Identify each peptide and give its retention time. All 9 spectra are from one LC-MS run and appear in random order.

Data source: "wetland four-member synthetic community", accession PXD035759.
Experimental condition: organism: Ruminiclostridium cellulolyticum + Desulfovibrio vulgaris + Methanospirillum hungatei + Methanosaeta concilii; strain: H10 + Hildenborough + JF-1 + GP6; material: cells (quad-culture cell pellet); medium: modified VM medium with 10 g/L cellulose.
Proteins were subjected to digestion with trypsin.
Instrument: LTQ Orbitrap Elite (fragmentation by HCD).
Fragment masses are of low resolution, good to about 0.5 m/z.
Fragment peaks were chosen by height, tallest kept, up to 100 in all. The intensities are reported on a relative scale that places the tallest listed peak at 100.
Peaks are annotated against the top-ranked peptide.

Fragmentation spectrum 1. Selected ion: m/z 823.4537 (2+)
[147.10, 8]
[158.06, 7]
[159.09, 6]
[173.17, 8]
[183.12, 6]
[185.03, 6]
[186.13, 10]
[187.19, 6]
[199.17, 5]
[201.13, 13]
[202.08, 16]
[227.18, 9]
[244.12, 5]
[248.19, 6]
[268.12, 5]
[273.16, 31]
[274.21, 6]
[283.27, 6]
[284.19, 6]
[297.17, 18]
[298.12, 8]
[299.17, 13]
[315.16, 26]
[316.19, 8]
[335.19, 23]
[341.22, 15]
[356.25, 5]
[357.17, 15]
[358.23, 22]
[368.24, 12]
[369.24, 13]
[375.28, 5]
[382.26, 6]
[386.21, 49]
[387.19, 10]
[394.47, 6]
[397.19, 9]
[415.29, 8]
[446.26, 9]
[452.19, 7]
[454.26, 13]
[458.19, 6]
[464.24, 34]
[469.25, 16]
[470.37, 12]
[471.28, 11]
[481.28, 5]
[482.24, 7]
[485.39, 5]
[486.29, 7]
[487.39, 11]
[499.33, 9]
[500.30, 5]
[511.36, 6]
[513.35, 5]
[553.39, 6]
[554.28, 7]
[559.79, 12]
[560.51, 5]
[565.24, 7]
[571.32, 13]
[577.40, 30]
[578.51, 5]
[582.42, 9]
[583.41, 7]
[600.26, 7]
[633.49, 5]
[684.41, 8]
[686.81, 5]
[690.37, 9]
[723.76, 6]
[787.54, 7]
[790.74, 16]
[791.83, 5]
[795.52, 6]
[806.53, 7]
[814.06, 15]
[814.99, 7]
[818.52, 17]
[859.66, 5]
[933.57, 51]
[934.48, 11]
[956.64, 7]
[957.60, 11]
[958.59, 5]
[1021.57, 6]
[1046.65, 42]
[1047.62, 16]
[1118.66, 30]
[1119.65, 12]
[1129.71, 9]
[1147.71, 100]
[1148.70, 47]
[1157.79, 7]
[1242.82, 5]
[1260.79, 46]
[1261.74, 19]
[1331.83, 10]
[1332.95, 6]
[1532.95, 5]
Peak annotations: y1 = 147.10, a2 = 173.17, b2-H2O = 183.12, b2 = 201.13, y2 = 248.19, b3-H2O = 297.17, b3 = 315.16, y3 = 335.19, a4 = 358.23, b4-H2O = 368.24, b4-NH3 = 369.24, b4 = 386.21, b4 13C = 387.19, y4-H2O = 446.26, y4 = 464.24, b5-H2O = 481.28, b5-NH3 = 482.24, b5 = 499.33, y5 = 577.40, y5 13C = 578.51, b6-H2O = 582.42, b6 = 600.26, y6 = 690.37, y7 = 818.52, y8 = 933.57, y8 13C = 934.48, b9 = 956.64, y9 = 1046.65, y9 13C = 1047.62, y10-H2O = 1129.71, y10 = 1147.71, y10 13C = 1148.70, y11-H2O = 1242.82, y11 = 1260.79, y11 13C = 1261.74, y12 = 1331.83, y12 13C = 1332.95, y14 = 1532.95
Rank 1: ISNALTIDQIIESTK
Assignment confidence: almost certain, 99%
Recorded at 49.3 min

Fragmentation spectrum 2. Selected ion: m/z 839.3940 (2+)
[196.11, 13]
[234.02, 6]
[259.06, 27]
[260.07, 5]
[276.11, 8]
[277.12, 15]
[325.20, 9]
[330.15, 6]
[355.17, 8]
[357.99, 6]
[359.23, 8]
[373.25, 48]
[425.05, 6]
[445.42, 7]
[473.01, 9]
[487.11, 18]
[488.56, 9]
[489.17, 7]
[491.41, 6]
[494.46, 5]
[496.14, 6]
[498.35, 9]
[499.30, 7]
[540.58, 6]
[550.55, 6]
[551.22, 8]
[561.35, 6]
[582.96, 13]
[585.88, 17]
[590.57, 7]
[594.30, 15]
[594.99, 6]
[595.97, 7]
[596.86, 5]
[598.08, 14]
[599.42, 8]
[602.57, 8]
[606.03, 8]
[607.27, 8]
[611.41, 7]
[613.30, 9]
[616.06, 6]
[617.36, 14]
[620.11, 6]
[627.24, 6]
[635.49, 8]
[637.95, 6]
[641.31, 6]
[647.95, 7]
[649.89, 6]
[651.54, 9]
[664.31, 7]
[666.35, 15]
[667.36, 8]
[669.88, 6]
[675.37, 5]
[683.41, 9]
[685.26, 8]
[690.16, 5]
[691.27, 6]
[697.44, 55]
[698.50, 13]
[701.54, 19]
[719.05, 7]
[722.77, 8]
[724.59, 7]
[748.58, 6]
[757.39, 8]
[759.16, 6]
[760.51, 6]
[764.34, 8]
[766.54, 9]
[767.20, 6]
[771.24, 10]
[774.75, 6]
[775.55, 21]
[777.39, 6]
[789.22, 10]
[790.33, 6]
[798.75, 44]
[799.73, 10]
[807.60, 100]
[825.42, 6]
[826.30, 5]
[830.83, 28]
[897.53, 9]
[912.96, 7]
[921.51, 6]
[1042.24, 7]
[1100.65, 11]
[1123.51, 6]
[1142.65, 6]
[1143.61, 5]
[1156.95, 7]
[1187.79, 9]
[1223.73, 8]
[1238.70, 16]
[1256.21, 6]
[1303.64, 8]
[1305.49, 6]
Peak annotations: b2-H2O = 259.06, y2 = 276.11, b2 = 277.12, y3-H2O = 355.17, y3 = 373.25, y11++ = 594.30, b6-H2O = 617.36, y6 = 697.44, y6 13C = 698.50, y13++ = 701.54, b7-H2O = 764.34, y10 = 1100.65, y11 = 1187.79
Rank 1: EM[+15.9949]VDSGM[+15.9949]AKPLNPEK
Assignment confidence: almost certain, 99%
Recorded at 12.8 min

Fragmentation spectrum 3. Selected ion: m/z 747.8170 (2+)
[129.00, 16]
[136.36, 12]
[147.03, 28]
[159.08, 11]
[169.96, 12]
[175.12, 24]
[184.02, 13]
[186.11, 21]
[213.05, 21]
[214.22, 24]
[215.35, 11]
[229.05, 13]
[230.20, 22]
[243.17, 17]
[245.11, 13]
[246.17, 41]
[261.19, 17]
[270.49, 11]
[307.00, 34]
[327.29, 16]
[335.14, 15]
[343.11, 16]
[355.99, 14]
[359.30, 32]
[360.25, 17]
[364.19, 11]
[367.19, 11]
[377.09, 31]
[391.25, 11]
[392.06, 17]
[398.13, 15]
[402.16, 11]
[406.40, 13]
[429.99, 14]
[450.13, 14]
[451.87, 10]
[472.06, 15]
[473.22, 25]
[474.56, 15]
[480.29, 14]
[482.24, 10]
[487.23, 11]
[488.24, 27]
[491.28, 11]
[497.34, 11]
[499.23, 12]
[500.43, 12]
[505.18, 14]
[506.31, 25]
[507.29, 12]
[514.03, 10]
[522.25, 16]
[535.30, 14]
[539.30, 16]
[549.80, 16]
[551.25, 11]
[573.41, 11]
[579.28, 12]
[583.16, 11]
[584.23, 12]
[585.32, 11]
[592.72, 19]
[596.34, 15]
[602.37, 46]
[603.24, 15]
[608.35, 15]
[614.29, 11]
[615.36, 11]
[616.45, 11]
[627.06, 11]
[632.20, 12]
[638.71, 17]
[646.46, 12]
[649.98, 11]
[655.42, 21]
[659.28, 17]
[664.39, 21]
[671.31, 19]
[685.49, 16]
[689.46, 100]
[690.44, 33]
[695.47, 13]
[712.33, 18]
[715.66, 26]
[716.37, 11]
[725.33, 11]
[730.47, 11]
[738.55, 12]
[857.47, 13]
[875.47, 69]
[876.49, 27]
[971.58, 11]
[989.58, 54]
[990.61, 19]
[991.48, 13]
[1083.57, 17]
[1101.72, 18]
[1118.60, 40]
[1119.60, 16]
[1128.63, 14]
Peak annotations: Imm-W = 159.08, y1 = 175.12, b2-NH3 = 213.05, b2 = 230.20, y2 = 246.17, y3 = 359.30, b3 = 377.09, y4 = 473.22, b4-H2O = 488.24, b4 = 506.31, y5 = 602.37, y6 = 689.46, y6 13C = 690.44, y7-H2O = 857.47, y7 = 875.47, y7 13C = 876.49, y8 = 989.58, y8 13C = 990.61, y9 = 1118.60, y9 13C = 1119.60
Rank 1: NDM[+15.9949]ENWSENIAR
Assignment confidence: almost certain, 99%
Recorded at 25.0 min

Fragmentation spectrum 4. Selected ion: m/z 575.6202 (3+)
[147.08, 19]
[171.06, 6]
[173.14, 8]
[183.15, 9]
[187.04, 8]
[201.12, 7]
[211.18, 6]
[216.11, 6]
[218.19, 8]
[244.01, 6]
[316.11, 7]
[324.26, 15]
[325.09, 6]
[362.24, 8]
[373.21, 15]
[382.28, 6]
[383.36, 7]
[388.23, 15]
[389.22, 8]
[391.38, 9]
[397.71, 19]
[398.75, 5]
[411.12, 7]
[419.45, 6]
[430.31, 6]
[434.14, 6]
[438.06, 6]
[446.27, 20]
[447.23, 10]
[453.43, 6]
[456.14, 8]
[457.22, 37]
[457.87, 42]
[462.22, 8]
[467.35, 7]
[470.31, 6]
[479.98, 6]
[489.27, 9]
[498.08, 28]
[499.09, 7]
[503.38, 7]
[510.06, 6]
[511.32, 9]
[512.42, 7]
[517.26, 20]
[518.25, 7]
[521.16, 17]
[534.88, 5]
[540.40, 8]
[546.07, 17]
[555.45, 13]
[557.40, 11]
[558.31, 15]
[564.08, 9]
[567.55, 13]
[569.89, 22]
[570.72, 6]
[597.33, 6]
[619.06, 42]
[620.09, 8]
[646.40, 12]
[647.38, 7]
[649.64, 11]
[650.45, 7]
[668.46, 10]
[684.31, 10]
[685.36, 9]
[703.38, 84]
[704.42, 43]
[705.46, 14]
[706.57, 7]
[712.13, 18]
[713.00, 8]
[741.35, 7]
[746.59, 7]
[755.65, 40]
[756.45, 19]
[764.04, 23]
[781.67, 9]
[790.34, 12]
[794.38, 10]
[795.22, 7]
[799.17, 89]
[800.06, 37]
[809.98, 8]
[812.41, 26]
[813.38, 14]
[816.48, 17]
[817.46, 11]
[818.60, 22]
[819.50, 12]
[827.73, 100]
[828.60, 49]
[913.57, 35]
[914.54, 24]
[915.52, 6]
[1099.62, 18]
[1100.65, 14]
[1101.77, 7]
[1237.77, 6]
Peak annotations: y1 = 147.08, y2-NH3 = 201.12, b3 = 216.11, y2 = 218.19, a5 = 362.24, y4 = 388.23, b9-H2O++ = 397.71, b10-H2O++ or y13+++ = 446.27, y9++ = 457.22, b6 = 489.27, y5 = 517.26, y5 13C = 518.25, b12++ = 540.40, parent-H2O+++ = 569.89, y12++ = 619.06, y6 = 646.40, y13++ = 668.46, y7 = 703.38, y7 13C = 704.42, y14++ = 712.13, y15++ = 755.65, b9-H2O = 794.38, b9-H2O 13C = 795.22, y16++ = 799.17, b9 = 812.41, b9 13C = 813.38, y8 = 816.48, y8 13C = 817.46, y17-H2O++ = 818.60, y17++ = 827.73, y9 = 913.57, y9 13C = 914.54, y11 = 1099.62, y11 13C = 1100.65
Rank 1: AGSSSVHGEPLGEEGLAK
Assignment confidence: almost certain, 99%
Recorded at 19.8 min

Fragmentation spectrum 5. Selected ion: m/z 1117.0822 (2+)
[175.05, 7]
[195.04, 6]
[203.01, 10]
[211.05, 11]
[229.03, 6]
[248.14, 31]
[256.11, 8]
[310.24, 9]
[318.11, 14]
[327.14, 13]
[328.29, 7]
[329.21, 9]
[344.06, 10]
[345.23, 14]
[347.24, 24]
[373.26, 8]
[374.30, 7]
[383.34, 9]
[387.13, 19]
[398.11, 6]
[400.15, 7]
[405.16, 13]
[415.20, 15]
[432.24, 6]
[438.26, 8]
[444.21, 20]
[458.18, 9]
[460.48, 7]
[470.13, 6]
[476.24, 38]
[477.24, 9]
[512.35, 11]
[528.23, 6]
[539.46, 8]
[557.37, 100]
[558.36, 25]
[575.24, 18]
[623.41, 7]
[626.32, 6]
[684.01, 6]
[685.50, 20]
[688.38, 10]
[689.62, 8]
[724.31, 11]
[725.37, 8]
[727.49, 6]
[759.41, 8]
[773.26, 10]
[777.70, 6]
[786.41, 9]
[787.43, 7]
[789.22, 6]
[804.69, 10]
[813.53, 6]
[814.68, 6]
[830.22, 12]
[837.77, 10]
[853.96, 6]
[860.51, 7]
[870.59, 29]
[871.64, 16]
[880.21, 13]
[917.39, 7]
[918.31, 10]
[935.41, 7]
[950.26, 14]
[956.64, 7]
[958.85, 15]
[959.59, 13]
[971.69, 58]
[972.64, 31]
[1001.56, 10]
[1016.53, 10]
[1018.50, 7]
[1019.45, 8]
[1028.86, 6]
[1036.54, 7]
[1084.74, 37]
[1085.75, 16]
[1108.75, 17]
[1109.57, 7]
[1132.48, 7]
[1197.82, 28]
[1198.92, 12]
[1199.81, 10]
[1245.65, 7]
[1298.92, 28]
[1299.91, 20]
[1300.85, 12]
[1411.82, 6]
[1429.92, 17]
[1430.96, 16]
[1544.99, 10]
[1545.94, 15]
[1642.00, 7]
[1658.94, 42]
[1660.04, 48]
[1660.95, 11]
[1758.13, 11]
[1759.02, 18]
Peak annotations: a2 = 175.05, b2 = 203.01, y2 = 248.14, b3 = 318.11, y3-H2O = 329.21, y3 = 347.24, b4-H2O = 387.13, b4 = 405.16, b5-H2O = 458.18, y4 = 460.48, b5 = 476.24, b5 13C = 477.24, y5-H2O = 539.46, y5 = 557.37, y5 13C = 558.36, b6 = 575.24, y6 = 685.50, y14++ = 773.26, b8-H2O = 786.41, y7 = 813.53, y8 = 870.59, y8 13C = 871.64, b9-H2O = 917.39, b9-NH3 = 918.31, b9 = 935.41, y18++ = 958.85, y9 = 971.69, y9 13C = 972.64, b10-H2O = 1018.50, b10-NH3 = 1019.45, b10 = 1036.54, y10 = 1084.74, y10 13C = 1085.75, b11-NH3 = 1132.48, y11 = 1197.82, y11 13C = 1198.92, b12-NH3 = 1245.65, y12 = 1298.92, y12 13C = 1299.91, y13-H2O = 1411.82, y13 = 1429.92, y13 13C = 1430.96, y14 = 1544.99, y15-NH3 = 1642.00, y15 = 1658.94, y15 13C = 1660.04, y16 = 1758.13
Rank 1: AMDSAVNDMTLITGQKPIVTK
Assignment confidence: almost certain, 99%
Recorded at 42.6 min

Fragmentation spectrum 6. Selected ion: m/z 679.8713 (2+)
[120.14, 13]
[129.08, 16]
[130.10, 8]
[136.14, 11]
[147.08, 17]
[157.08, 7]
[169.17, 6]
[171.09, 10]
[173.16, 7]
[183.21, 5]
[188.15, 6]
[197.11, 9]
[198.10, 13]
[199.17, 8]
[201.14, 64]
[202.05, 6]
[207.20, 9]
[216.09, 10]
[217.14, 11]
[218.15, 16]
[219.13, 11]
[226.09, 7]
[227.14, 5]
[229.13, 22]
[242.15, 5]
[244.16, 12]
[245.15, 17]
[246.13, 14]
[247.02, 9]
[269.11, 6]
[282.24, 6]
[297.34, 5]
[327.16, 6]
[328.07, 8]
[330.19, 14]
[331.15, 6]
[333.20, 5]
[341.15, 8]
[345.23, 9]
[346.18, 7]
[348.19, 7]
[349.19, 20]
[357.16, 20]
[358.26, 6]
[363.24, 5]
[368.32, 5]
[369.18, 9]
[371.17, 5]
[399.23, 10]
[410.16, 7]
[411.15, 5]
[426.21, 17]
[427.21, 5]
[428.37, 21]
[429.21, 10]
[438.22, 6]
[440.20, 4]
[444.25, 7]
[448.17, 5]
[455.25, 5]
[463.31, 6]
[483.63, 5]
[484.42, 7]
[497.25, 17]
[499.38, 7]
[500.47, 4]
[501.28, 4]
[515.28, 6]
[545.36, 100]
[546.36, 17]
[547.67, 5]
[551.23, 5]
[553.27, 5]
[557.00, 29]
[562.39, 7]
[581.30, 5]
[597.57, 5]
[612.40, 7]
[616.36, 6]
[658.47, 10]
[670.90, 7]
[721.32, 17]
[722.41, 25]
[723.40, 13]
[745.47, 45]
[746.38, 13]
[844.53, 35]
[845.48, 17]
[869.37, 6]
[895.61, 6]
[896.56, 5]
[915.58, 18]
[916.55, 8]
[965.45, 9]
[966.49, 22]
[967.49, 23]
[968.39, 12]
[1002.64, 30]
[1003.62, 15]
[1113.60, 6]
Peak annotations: y1-H2O = 129.08, y1 = 147.08, a2 = 201.14, y2 = 218.15, b2 = 229.13, y3 = 349.19, b3 = 357.16, b3 13C = 358.26, b4-H2O = 426.21, b4 = 444.25, y4 = 448.17, b5-H2O = 497.25, b5 = 515.28, y5 = 545.36, y5 13C = 546.36, y6 = 658.47, parent-H2O++ = 670.90, y7 = 745.47, y7 13C = 746.38, y8 = 844.53, y8 13C = 845.48, y9 = 915.58, y9 13C = 916.55, y10 = 1002.64, y10 13C = 1003.62
Rank 1: DIQSAVSIPVMAK
Assignment confidence: almost certain, 99%
Recorded at 39.8 min

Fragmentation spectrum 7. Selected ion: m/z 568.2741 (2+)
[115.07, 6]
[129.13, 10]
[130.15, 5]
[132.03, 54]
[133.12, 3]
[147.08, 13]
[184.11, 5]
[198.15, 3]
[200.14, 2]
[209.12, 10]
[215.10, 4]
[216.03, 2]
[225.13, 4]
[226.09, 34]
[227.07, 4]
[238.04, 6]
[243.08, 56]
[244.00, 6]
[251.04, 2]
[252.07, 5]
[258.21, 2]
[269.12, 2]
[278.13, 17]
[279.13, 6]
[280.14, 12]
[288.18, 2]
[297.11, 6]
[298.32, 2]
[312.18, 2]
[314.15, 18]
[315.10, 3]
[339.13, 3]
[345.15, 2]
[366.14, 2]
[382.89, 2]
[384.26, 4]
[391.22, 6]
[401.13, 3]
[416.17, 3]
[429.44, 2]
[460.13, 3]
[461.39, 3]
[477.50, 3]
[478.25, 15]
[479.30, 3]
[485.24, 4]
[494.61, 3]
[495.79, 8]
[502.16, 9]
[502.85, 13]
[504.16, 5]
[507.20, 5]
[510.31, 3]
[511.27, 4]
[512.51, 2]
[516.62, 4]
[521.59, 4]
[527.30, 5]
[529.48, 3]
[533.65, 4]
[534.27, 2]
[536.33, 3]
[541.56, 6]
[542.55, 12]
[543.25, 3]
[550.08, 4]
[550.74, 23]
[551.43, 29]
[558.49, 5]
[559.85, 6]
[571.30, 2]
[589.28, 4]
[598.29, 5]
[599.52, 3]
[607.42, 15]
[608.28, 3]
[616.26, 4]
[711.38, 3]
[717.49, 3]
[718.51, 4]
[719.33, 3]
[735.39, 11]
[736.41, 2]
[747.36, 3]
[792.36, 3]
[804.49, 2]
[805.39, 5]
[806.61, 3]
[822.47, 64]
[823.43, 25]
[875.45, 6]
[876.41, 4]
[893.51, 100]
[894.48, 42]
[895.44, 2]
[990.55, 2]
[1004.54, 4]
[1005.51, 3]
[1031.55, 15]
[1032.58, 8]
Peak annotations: y1-H2O = 129.13, y1 = 147.08, a2 = 215.10, b2-H2O = 225.13, b2-NH3 = 226.09, b2 = 243.08, y2 = 278.13, b3-NH3 = 297.11, b3 = 314.15, b4-NH3 = 384.26, y3 = 391.22, b4 = 401.13, y4 = 478.25, y4 13C = 479.30, y5-H2O = 589.28, y5 = 607.42, y5 13C = 608.28, y6 = 735.39, y6 13C = 736.41, y7-H2O = 804.49, y7-NH3 = 805.39, y7 = 822.47, y7 13C = 823.43, y8-H2O = 875.45, y8 = 893.51, y8 13C = 894.48
Rank 1: NQASQESIMK
Assignment confidence: almost certain, 99%
Recorded at 12.1 min

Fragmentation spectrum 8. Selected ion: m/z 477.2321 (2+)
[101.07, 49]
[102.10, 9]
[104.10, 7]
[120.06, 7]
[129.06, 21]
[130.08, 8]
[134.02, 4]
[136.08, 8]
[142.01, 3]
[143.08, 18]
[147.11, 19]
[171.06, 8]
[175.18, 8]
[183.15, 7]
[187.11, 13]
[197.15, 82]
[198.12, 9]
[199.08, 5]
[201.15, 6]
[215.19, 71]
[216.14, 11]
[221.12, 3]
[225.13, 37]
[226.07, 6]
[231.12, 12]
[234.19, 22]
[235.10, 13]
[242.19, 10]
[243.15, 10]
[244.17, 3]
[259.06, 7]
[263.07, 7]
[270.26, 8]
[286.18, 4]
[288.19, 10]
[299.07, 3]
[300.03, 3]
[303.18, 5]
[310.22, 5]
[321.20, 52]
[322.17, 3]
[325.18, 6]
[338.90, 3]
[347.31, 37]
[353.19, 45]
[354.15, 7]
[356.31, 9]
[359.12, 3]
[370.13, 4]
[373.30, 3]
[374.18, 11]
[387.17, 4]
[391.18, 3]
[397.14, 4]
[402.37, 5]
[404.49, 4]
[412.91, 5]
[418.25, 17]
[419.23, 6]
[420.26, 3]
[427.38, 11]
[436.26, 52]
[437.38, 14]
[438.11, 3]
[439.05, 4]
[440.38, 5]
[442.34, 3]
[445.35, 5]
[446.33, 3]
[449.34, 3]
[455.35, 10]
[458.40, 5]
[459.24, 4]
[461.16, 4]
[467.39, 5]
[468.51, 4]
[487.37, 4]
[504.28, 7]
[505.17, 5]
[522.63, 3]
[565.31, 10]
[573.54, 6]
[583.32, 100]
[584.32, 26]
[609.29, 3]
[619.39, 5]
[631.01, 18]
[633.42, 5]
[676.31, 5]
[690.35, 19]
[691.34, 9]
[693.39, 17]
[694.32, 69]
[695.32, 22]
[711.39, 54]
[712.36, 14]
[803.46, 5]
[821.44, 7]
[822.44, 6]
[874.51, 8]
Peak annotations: Imm-F = 120.06, y1-H2O = 129.06, y1 = 147.11, a2 = 215.19, b2-H2O = 225.13, y2 = 234.19, b2 = 243.15, y3-H2O = 303.18, y3 = 321.20, b3-H2O = 353.19, y6++ = 356.31, y4-H2O = 418.25, y4 = 436.26, y4 13C = 437.38, y5-H2O = 565.31, y5 = 583.32, y5 13C = 584.32, b5 = 633.42, y6-H2O = 693.39, y6-NH3 = 694.32, y6-NH3 13C = 695.32, y6 = 711.39, y6 13C = 712.36
Rank 1: ELQFDSSK
Assignment confidence: almost certain, 99%
Recorded at 15.6 min

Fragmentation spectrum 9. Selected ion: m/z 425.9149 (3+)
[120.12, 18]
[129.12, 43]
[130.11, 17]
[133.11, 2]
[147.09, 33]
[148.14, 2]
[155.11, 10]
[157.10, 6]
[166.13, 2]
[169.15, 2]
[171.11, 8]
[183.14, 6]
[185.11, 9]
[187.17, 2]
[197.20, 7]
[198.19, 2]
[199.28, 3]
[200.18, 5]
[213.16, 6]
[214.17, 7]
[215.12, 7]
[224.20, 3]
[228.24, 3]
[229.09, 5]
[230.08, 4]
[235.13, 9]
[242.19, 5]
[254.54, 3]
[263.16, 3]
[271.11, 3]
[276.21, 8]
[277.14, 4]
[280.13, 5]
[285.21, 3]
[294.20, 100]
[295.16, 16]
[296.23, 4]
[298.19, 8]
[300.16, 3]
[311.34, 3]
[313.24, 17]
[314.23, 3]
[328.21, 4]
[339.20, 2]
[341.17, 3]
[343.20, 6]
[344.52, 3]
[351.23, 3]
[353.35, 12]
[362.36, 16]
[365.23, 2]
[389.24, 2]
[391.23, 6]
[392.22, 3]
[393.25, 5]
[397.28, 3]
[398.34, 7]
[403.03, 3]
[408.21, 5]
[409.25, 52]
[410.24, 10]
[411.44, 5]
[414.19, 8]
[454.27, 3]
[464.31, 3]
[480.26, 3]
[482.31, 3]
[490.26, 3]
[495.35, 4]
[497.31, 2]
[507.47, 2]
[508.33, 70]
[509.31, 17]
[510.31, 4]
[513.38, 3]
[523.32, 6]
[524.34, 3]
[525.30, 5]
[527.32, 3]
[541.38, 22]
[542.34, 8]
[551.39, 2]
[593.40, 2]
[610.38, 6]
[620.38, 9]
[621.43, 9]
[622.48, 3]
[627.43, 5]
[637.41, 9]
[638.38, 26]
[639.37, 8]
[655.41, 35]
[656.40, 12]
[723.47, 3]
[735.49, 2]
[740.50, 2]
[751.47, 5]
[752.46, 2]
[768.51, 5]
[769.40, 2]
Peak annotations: Imm-F = 120.12, y1-H2O = 129.12, y1 = 147.09, b2 = 242.19, y2-H2O = 276.21, y2 = 294.20, b3 = 313.24, y3 = 409.25, y3 13C = 410.24, y4 = 508.33, y4 13C = 509.31, b5 = 541.38, b5 13C = 542.34, y5 = 621.43, y5 13C = 622.48, b6-H2O = 637.41, b6-NH3 = 638.38, b6-NH3 13C = 639.37, b6 = 655.41, b6 13C = 656.40, y6 = 735.49, b7 = 768.51, b7 13C = 769.40
Rank 1: KIALDNIVDFK
Assignment confidence: almost certain, 99%
Recorded at 44.2 min